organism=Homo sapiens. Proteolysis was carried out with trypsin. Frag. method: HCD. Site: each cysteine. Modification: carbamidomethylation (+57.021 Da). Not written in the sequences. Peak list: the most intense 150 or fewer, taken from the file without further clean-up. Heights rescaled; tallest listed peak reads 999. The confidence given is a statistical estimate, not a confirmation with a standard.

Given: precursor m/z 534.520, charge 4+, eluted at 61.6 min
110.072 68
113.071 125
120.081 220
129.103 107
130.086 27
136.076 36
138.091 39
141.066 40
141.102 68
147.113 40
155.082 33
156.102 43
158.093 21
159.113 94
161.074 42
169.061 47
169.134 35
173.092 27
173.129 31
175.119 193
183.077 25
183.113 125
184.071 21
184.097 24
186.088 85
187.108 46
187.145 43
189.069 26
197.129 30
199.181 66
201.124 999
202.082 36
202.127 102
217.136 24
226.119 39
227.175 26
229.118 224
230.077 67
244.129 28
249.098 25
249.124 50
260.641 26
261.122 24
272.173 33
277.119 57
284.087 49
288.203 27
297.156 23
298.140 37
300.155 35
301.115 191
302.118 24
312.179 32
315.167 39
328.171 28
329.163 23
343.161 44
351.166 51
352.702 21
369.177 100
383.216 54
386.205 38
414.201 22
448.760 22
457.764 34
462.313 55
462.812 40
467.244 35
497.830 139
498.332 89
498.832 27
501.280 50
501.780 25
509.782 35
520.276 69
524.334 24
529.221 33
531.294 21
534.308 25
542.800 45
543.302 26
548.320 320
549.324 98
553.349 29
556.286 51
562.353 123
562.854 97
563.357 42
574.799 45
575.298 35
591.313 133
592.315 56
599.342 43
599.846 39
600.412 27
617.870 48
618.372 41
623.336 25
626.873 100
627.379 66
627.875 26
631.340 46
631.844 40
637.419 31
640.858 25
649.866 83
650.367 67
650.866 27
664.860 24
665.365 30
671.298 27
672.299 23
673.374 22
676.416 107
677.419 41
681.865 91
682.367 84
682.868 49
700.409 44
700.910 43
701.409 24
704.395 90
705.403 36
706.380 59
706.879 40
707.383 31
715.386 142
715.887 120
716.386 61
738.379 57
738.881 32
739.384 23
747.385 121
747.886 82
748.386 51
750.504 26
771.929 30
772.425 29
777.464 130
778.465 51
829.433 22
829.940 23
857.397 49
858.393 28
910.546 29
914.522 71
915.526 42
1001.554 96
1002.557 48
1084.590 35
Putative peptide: DLANDIMTLM(ox)SHTKPYIR
Conf.: confident
Modifications: oxidation on M10
Elemental formula: C92H151N25O29S2
Calculated monoisotopic mass: 2134.0551 Da
Matched intensity: 51%
Taxon: Homo sapiens
Neutral mass: 2134.051 Da
Order not shown by the fragments: D1-L2, P15-Y16
Annotated peaks: 175.12: y1, 288.20: y2, 548.32: y4, 676.42: y5, 777.46: y6, 914.52: y7, 457.76: y7 2+, 1001.55: y8, 501.28: y8 2+, 574.80: y9 2+, 631.34: y10 2+, 681.87: y11 2+, 747.39: y12 2+, 229.12: b2, 300.16: b3, 414.20: b4, 529.22: b5, 158.09: y1-NH3, 531.29: y4-NH3, 448.76: y7-H2O 2+, 1084.59: y9-CH4SO, 542.80: y9-CH4SO 2+, 599.34: y10-CH4SO 2+, 649.87: y11-CH4SO 2+, 715.39: y12-CH4SO 2+, 738.38: y12-H2O 2+, 671.30: b12-NH3 2+, 201.12: a2, 386.21: a4, 301.12: int(AND), 343.16: int(NDI), 110.07: imm H, 136.08: imm Y, 202.13: a2 M+1, 302.12: int(AND) M+1, 501.78: y8 2+ M+1, 543.30: y9-CH4SO 2+ M+1, 549.32: y4 M+1, 575.30: y9 2+ M+1, 599.85: y10-CH4SO 2+ M+1, 631.84: y10 2+ M+1, 650.37: y11-CH4SO 2+ M+1, 650.87: y11-CH4SO 2+ M+2, 677.42: y5 M+1, 682.37: y11 2+ M+1, 682.87: y11 2+ M+2, 715.89: y12-CH4SO 2+ M+1, 716.39: y12-CH4SO 2+ M+2, 738.88: y12-H2O 2+ M+1, 739.38: y12-H2O 2+ M+2, 747.89: y12 2+ M+1, 748.39: y12 2+ M+2, 778.47: y6 M+1, 915.53: y7 M+1, 1002.56: y8 M+1